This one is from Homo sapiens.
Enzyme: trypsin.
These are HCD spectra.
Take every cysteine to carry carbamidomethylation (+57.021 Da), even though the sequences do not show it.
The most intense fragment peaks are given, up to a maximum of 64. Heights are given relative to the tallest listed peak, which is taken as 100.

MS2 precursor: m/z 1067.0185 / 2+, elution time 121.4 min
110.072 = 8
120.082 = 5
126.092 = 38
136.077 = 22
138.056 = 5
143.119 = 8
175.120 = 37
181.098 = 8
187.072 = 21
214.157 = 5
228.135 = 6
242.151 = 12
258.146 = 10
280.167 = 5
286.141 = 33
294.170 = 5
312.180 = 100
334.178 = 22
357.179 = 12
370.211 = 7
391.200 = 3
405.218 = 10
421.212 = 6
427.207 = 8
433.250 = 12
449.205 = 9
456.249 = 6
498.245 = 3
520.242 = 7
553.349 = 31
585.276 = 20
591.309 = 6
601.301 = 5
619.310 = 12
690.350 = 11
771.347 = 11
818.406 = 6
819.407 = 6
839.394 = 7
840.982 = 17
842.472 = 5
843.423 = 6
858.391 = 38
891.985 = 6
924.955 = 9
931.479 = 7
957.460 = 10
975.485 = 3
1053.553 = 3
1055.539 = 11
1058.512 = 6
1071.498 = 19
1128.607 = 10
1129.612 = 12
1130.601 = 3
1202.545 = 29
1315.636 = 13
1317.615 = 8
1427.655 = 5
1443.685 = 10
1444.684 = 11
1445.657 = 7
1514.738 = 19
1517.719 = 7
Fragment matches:
175.12  y1 +R
312.18  y2 +H
427.21  y3 +D
498.25  y4 +A
585.28  y5 +S
858.39  y7 +SW
957.46  y8 +V
1071.50  y9 +N
1202.55  y10 +M
1315.64  y11 +I
1443.69  y12 +Q
1514.74  y13 +A
187.07  b2 +GE
286.14  b3 +V
449.21  b4 +Y
619.31  b5 +K[Acetyl]
690.35  b6 +A
818.41  b7 +Q
294.17  y2-18
601.30  b5-18
258.15  a3
421.21  a4
1058.51  prec-17^2
214.16  K[Acetyl]A-28 internal
242.15  K[Acetyl]A internal
334.18  YK[Acetyl] internal
370.21  K[Acetyl]AQ internal
405.22  YK[Acetyl]A internal
433.25  VYK[Acetyl] internal
110.07  immonium H
126.09  immonium K(ac)-17
136.08  immonium Y
143.12  immonium K(ac)
1444.68  y12 M+1
Candidates, best first:
* GEVYK[Acetyl]AQIMNVSWSADHR, 98%
Modifications: acetylation on K5
Mass error: +5.4 ppm
Bonds covered: 15 of 17
Measured neutral mass: 2132.022 Da
Order not fixed by the main ion series: G1-E2, S12-W13